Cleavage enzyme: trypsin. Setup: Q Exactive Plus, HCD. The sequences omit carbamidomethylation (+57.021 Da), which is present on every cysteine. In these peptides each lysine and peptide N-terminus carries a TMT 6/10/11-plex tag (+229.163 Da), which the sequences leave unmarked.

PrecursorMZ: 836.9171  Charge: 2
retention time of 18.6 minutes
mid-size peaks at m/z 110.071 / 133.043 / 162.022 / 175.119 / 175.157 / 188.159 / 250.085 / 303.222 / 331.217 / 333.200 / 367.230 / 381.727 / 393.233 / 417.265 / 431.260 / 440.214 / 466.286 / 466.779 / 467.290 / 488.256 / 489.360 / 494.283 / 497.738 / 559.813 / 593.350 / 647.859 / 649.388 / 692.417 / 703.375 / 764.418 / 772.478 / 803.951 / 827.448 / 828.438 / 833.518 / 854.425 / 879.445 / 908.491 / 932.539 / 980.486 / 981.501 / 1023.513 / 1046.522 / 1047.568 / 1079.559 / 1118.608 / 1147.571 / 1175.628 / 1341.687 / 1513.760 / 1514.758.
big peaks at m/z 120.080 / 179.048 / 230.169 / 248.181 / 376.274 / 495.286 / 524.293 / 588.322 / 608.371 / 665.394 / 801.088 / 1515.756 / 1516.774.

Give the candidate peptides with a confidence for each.
HQIGPVADAGFTAC (very high, 99%)

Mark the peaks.
imm H 110.071
imm F 120.080
imm C(cam) 133.043
y1+ 179.048
whole tag 230.169
y2+ 250.085
b1+ 367.230
b7++ 466.779
a2+ 467.290
b2+ 495.286
b8++ 524.293
b9++ 559.813
b10++ 588.322
b3+ 608.371
b4+ 665.394
b12-H2O++ 703.375
b7+ 932.539
b8+ 1047.568
b9+ 1118.608
b10+ 1175.628

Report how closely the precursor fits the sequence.
m/z calculated: 836.9194. Resulting error: -2.7 ppm.

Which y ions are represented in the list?
y1 and y2.